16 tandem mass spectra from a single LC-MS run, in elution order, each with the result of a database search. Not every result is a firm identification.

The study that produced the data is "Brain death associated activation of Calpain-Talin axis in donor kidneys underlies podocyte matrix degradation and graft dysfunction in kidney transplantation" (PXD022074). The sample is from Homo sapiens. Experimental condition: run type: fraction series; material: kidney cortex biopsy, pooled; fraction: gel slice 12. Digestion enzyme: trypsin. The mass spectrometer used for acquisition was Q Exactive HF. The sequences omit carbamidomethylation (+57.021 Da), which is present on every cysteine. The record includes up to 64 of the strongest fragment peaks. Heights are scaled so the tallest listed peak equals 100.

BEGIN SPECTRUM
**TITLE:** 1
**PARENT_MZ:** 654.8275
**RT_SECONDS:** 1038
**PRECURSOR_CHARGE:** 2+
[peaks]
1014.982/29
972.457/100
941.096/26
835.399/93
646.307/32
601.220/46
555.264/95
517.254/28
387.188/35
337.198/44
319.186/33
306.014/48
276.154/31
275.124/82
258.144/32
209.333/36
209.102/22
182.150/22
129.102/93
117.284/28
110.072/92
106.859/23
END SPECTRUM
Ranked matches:
* KAHHAACKEEK: 90%
Intensity explained: 76% | Protein match: Protein kinase C and casein kinase substrate in neurons protein 2 (PACSIN2, Q9UNF0)
Peak assignments: 276.154 [y_2+]; 835.399 [y_7+]; 972.457 [y_8+]; 555.264 [y_9++]; 337.198 [b_3+]; 517.254 [b_9++]; 129.102 [y_1-H2O+]; 258.144 [y_2-H2O+]; 387.188 [y_3-H2O+]; 319.186 [b_3-H2O+]; 646.307 [p-NH3++]; 209.102 [int AH]; 275.124 [int HH]; 110.072 [imm. H]

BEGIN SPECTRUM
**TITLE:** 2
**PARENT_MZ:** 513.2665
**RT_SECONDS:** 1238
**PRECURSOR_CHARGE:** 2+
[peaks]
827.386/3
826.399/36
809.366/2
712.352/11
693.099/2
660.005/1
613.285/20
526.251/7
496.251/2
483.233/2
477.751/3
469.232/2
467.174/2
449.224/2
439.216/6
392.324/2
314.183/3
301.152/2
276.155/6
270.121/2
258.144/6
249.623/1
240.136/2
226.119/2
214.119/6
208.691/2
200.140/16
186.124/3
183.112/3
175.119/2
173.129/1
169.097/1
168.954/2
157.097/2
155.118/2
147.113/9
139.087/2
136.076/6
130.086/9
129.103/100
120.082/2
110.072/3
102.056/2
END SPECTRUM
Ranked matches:
* AKNVSSYEK: 99%
Intensity explained: 87% | Protein match: Protein kinase C and casein kinase substrate in neurons protein 2 (PACSIN2, Q9UNF0)
Peak assignments: 147.113 [y_1+]; 276.155 [y_2+]; 439.216 [y_3+]; 526.251 [y_4+]; 613.285 [y_5+]; 712.352 [y_6+]; 826.399 [y_7+]; 477.751 [y_8++]; 200.140 [b_2+]; 314.183 [b_3+]; 129.103 [y_1-H2O+]; 130.086 [y_1-NH3+]; 258.144 [y_2-H2O+]; 809.366 [y_7-NH3+]; 469.232 [y_8-NH3++]; 183.112 [b_2-NH3+]; 186.124 [int NV-CO]; 214.119 [int NV]; 301.152 [int NVS]; 467.174 [int SSYE]; 102.056 [imm. E]; 136.076 [imm. Y]

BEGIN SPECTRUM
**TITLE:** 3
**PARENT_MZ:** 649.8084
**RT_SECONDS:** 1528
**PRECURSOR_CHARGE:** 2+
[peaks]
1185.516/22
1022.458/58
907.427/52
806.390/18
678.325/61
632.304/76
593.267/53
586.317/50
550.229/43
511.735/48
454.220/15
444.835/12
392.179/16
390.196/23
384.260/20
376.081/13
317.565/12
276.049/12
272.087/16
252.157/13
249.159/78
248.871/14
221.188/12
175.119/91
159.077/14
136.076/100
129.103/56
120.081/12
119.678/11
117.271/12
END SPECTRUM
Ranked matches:
* IYDTQKEMDR: 99%
Intensity explained: 63% | Protein match: Cocaine esterase (CES2, O00748)
Peak assignments: 175.119 [y_1+]; 550.229 [y_4+]; 678.325 [y_5+]; 806.390 [y_6+]; 907.427 [y_7+]; 454.220 [y_7++]; 1022.458 [y_8+]; 511.735 [y_8++]; 1185.516 [y_9+]; 593.267 [y_9++]; 392.179 [b_3+]; 249.159 [a_2+]; 136.076 [imm. Y]

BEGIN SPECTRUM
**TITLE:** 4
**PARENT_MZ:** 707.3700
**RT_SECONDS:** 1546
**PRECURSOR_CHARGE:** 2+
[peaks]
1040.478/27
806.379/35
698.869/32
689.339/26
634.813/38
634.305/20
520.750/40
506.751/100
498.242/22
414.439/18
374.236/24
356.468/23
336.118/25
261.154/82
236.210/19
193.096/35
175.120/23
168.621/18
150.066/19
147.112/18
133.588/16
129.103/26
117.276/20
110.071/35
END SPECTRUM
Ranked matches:
* GYDVTRNPHLNK: 90%
Intensity explained: 49% | Protein match: NADP-dependent malic enzyme, mitochondrial (ME3, Q16798)
Peak assignments: 147.112 [y_1+]; 261.154 [y_2+]; 374.236 [y_3+]; 336.118 [b_3+]; 806.379 [b_7+]; 1040.478 [b_9+]; 520.750 [b_9++]; 634.305 [b_11++]; 129.103 [y_1-H2O+]; 193.096 [a_2+]; 110.071 [imm. H]

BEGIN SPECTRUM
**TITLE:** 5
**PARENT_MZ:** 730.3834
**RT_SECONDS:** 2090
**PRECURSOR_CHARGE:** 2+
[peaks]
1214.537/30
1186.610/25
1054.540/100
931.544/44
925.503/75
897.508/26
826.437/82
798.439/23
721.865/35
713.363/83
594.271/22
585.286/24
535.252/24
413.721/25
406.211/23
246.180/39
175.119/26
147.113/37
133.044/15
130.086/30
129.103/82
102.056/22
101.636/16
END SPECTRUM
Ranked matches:
* RVAEEQLVECVK: 99%
Intensity explained: 79% | Protein match: Plasmalemma vesicle-associated protein (PLVAP, Q9BX97)
Peak assignments: 147.113 [y_1+]; 246.180 [y_2+]; 406.211 [y_3+]; 535.252 [y_4+]; 713.363 [b_6+]; 826.437 [b_7+]; 413.721 [b_7++]; 925.503 [b_8+]; 1054.540 [b_9+]; 129.103 [y_1-H2O+]; 130.086 [y_1-NH3+]; 798.439 [a_7+]; 897.508 [a_8+]; 721.865 [p-NH3++]; 102.056 [imm. E]; 133.044 [imm. C(cam)]

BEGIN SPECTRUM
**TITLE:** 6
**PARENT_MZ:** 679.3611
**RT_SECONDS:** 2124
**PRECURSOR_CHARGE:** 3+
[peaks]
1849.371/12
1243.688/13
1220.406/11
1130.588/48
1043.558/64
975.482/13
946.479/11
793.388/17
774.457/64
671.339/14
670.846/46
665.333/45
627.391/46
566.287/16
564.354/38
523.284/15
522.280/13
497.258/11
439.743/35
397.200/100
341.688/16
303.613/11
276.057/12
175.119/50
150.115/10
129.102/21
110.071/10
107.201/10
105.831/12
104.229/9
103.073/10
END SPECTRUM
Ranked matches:
* IEREHQISPGDFPNLKR: 90%
Intensity explained: 60% | Protein match: EH domain-containing protein 3 (EHD3, Q9NZN3)
Peak assignments: 175.119 [y_1+]; 627.391 [y_5+]; 774.457 [y_6+]; 1043.558 [y_9+]; 522.280 [y_9++]; 1130.588 [y_10+]; 1243.688 [y_11+]; 665.333 [b_5+]; 793.388 [b_6+]; 397.200 [b_6++]; 497.258 [b_8++]; 110.071 [imm. H]

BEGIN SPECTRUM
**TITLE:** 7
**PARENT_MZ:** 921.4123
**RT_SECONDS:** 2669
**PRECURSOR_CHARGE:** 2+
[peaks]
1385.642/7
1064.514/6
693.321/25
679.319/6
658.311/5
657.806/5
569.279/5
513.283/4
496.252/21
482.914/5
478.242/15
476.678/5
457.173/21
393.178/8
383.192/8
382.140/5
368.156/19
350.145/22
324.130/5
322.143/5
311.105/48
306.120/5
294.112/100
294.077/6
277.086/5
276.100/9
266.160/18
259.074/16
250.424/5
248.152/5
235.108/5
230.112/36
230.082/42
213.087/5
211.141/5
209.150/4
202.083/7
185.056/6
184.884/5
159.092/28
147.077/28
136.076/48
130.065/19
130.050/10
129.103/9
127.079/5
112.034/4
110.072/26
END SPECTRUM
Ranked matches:
* ETHKPLGDWSYAYM(+15.99)Q: 99%
Intensity explained: 75% | Protein match: Delta-1-pyrroline-5-carboxylate dehydrogenase, mitochondrial (ALDH4A1, P30038)
Peak assignments: 147.077 [y_1+]; 294.112 [y_2+]; 457.173 [y_3+]; 368.156 [b_3+]; 496.252 [b_4+]; 1064.514 [b_9+]; 657.806 [b_11++]; 1385.642 [b_12+]; 693.321 [b_12++]; 130.050 [y_1-NH3+]; 230.112 [y_2-CH4SO+]; 276.100 [y_2-H2O+]; 277.086 [y_2-NH3+]; 393.178 [y_3-CH4SO+]; 213.087 [b_2-H2O+]; 350.145 [b_3-H2O+]; 478.242 [b_4-H2O+]; 235.108 [int YA]; 266.160 [int HK]; 311.105 [int YM(+15.99)]; 382.140 [int AYM(+15.99)]; 383.192 [int PLGD]; 110.072 [imm. H]; 136.076 [imm. Y]; 159.092 [imm. W]; 658.311 [b_11++ iso1]

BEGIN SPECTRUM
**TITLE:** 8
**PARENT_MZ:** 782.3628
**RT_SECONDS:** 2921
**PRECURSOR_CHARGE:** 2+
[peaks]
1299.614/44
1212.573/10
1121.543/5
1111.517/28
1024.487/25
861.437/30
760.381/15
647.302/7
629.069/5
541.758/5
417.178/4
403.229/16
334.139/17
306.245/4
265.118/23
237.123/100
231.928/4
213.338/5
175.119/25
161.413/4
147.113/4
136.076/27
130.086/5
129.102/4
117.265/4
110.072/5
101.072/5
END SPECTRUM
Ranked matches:
* TYSTSYTLEDLDR: 99%
Intensity explained: 85%
Peak assignments: 175.119 [y_1+]; 403.229 [y_3+]; 647.302 [y_5+]; 760.381 [y_6+]; 861.437 [y_7+]; 1024.487 [y_8+]; 1111.517 [y_9+]; 1212.573 [y_10+]; 1299.614 [y_11+]; 265.118 [b_2+]; 334.139 [b_3-H2O+]; 237.123 [a_2+]; 136.076 [imm. Y]

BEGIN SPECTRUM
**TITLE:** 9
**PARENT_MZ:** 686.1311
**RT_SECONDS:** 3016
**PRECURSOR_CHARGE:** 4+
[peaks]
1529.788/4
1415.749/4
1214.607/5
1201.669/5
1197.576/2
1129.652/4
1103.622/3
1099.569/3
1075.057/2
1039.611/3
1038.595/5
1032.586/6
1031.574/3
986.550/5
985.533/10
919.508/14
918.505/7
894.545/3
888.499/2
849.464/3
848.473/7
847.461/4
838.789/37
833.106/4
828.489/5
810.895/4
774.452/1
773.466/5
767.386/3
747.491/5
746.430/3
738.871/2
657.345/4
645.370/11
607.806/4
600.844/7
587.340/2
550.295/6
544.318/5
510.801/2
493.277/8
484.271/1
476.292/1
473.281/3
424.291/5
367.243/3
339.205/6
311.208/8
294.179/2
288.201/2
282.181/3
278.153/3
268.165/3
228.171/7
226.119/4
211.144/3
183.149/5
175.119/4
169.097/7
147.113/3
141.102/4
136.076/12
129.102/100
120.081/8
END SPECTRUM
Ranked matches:
* VKPIRPIGIFSGYVDNPDKTAANIR: 99%
Intensity explained: 39% | Protein match: Acyl-coenzyme A synthetase ACSM2A, mitochondrial (ACSM2A, Q08AH3)
Peak assignments: 175.119 [y_1+]; 288.201 [y_2+]; 473.281 [y_4+]; 544.318 [y_5+]; 645.370 [y_6+]; 773.466 [y_7+]; 888.499 [y_8+]; 985.533 [y_9+]; 493.277 [y_9++]; 1099.569 [y_10+]; 550.295 [y_10++]; 1214.607 [y_11+]; 607.806 [y_11++]; 657.345 [y_12++]; 738.871 [y_13++]; 767.386 [y_14++]; 810.895 [y_15++]; 838.789 [y_23+++]; 228.171 [b_2+]; 484.271 [y_9-H2O++]; 1197.576 [y_11-NH3+]; 211.144 [b_2-NH3+]; 918.505 [b_17-H2O++]; 268.165 [int PIG]; 367.243 [int PIR]; 120.081 [imm. F]; 136.076 [imm. Y]

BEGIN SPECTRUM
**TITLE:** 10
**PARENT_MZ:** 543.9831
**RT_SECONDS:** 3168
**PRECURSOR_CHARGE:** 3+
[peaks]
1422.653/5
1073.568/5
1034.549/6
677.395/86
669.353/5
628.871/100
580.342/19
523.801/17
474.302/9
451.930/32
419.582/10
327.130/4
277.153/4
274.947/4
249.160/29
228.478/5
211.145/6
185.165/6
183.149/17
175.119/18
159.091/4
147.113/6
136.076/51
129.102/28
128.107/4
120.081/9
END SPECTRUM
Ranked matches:
* LYPPLSTIRDVSLR: 90%
Intensity explained: 82% | Protein match: NADP-dependent malic enzyme, mitochondrial (ME3, Q16798)
Peak assignments: 175.119 [y_1+]; 474.302 [y_4+]; 523.801 [y_9++]; 580.342 [y_10++]; 628.871 [y_11++]; 419.582 [y_11+++]; 677.395 [y_12++]; 451.930 [y_12+++]; 277.153 [b_2+]; 249.160 [a_2+]; 183.149 [int PL-CO]; 211.145 [int PL]; 136.076 [imm. Y]

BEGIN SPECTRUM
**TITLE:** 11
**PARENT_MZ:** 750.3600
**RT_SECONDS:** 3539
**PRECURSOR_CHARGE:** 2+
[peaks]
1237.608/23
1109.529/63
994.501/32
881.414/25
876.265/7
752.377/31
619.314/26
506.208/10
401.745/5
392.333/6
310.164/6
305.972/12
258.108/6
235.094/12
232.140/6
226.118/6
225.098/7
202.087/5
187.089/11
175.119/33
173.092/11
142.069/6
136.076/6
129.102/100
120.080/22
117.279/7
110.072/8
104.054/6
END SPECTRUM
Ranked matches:
* MMKDLEALMFDR: 99%
Intensity explained: 57% | Protein match: Phosphoglucomutase-1 (PGM1, P36871)
Peak assignments: 175.119 [y_1+]; 752.377 [y_6+]; 881.414 [y_7+]; 994.501 [y_8+]; 1109.529 [y_9+]; 1237.608 [y_10+]; 619.314 [y_10++]; 506.208 [b_4+]; 235.094 [a_2+]; 104.054 [imm. M]; 120.080 [imm. F]

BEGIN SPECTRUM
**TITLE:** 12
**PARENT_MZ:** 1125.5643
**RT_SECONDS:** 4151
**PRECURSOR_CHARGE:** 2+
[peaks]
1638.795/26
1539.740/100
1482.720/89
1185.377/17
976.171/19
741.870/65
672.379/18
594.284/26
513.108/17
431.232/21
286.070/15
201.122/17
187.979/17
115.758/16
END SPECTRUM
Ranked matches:
* TVYTFVGPPECVVEGALNAAR: 90%
Intensity explained: 78% | Protein match: Formimidoyltransferase-cyclodeaminase (FTCD, O95954)
Peak assignments: 431.232 [y_4+]; 672.379 [y_7+]; 1482.720 [y_14+]; 741.870 [y_14++]; 1539.740 [y_15+]; 1638.795 [y_16+]; 201.122 [b_2+]; 594.284 [b_5-H2O+]

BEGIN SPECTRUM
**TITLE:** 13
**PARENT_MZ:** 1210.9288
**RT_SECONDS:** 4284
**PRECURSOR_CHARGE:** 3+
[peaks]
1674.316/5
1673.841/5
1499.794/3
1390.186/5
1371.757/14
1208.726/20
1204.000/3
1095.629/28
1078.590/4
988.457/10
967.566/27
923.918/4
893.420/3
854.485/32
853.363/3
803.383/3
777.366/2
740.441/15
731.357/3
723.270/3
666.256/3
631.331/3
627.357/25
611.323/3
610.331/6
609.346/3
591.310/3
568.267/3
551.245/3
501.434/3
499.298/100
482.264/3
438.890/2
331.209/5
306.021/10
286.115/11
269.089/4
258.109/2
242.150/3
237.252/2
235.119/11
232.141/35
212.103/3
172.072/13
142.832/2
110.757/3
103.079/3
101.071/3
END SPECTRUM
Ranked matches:
* NGNPNGEGLPHWPLFDQEEQYLQLNLQPAVGR: 90%
Intensity explained: 71% | Protein match: Cocaine esterase (CES2, O00748)
Peak assignments: 232.141 [y_2+]; 331.209 [y_3+]; 499.298 [y_5+]; 627.357 [y_6+]; 740.441 [y_7+]; 854.485 [y_8+]; 967.566 [y_9+]; 1095.629 [y_10+]; 172.072 [b_2+]; 286.115 [b_3+]; 610.331 [y_6-NH3+]; 269.089 [b_3-NH3+]; 723.270 [b_8-NH3+]; 212.103 [int NP]; 235.119 [int PH]; 242.150 [int LQ]; 258.109 [int QE]; 631.331 [int PHWPL]; 101.071 [imm. Q]

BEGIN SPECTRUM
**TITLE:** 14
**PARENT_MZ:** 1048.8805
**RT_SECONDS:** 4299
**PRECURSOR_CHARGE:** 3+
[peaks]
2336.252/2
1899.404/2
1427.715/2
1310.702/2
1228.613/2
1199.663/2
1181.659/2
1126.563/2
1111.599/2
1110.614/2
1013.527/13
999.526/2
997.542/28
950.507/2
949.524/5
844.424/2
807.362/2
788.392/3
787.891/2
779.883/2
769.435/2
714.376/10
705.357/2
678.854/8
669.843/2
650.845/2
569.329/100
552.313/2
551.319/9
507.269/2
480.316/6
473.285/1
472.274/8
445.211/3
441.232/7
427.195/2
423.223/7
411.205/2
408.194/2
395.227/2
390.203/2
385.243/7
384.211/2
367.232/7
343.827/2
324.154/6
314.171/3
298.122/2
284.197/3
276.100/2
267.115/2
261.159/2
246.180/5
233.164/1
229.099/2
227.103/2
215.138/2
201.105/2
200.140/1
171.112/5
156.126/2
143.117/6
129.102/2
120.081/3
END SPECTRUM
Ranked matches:
* AVLTIDEKGTEAAGAM(+15.99)FLEAIPMSIPPEVK: 90%
Intensity explained: 80% | Protein match: Alpha-1-antitrypsin (SERPINA1, P01009)
Peak assignments: 246.180 [y_2+]; 472.274 [y_4+]; 569.329 [y_5+]; 769.435 [y_7+]; 997.542 [y_9+]; 1110.614 [y_10+]; 1181.659 [y_11+]; 1310.702 [y_12+]; 171.112 [b_2+]; 284.197 [b_3+]; 385.243 [b_4+]; 678.854 [b_14++]; 1427.715 [b_15+]; 714.376 [b_15++]; 787.891 [b_16++]; 129.102 [y_1-H2O+]; 551.319 [y_5-H2O+]; 552.313 [y_5-NH3+]; 367.232 [b_4-H2O+]; 480.316 [b_5-H2O+]; 669.843 [b_14-H2O++]; 705.357 [b_15-H2O++]; 143.117 [a_2+]; 201.105 [int PM-CO]; 215.138 [int LT]; 227.103 [int PE]; 229.099 [int PM]; 233.164 [int FL-CO]; 261.159 [int FL]; 276.100 [int GAM(+15.99)]; 314.171 [int LEA]; 324.154 [int PPE]; 390.203 [int FLE]; 395.227 [int SIPP]; 408.194 [int M(+15.99)FL]; 423.223 [int PPEV]; 120.081 [imm. F]; 788.392 [b_16++ iso1]

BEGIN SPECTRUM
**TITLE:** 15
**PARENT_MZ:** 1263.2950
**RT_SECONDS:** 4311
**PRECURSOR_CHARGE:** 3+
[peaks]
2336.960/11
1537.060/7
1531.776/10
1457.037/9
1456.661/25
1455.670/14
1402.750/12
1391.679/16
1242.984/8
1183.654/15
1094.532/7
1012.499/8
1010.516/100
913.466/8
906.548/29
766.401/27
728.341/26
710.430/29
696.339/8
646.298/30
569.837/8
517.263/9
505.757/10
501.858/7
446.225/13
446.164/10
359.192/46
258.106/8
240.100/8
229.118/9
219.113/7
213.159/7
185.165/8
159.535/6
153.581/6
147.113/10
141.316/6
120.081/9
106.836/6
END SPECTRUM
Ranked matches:
* LVLNRNPVNYFAEVEQIAFDPSNM(+15.99)PPGIEASPDK: 90%
Intensity explained: 69% | Protein match: Catalase (CAT, P04040)
Peak assignments: 147.113 [y_1+]; 359.192 [y_3+]; 446.225 [y_4+]; 517.263 [y_5+]; 646.298 [y_6+]; 913.466 [y_9+]; 1010.516 [y_10+]; 505.757 [y_10++]; 1455.670 [y_14+]; 728.341 [y_14++]; 213.159 [b_2+]; 710.430 [b_6+]; 906.548 [b_8+]; 1183.654 [b_10+]; 1391.679 [y_14-CH4SO+]; 696.339 [y_14-CH4SO++]; 185.165 [a_2+]; 219.113 [int FA]; 229.118 [int EV]; 258.106 [int EQ]; 120.081 [imm. F]

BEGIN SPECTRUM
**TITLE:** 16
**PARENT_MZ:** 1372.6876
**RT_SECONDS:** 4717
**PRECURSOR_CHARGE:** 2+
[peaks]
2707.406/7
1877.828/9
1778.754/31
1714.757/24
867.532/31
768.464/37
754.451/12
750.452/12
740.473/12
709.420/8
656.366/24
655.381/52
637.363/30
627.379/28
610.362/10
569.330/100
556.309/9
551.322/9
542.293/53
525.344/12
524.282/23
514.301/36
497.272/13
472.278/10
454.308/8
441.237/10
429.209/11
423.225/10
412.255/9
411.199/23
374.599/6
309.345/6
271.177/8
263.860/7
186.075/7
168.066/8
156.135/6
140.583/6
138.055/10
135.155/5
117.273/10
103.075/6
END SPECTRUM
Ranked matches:
* SGVAGGILLVVPNVM(+15.99)GMMCWSPPLDK: 35%
* SGVAGGILLVVPNVMGMM(+15.99)CWSPPLDK: 25%
* SGVAGGILLVVPNVMGM(+15.99)MCWSPPLDK: 25%
Too few site-determining ions to place the modification firmly.
Protein match: Glutaminase kidney isoform, mitochondrial (GLS, O94925)
Peak assignments (first sequence): 472.278 [y_4+]; 569.330 [y_5+]; 656.366 [y_6+]; 1778.754 [y_15+]; 1877.828 [y_16+]; 429.209 [b_6+]; 542.293 [b_7+]; 655.381 [b_8+]; 768.464 [b_9+]; 867.532 [b_10+]; 551.322 [y_5-H2O+]; 411.199 [b_6-H2O+]; 524.282 [b_7-H2O+]; 637.363 [b_8-H2O+]; 750.452 [b_9-H2O+]; 514.301 [a_7+]; 627.379 [a_8+]; 740.473 [a_9+]; 423.225 [int PPLD]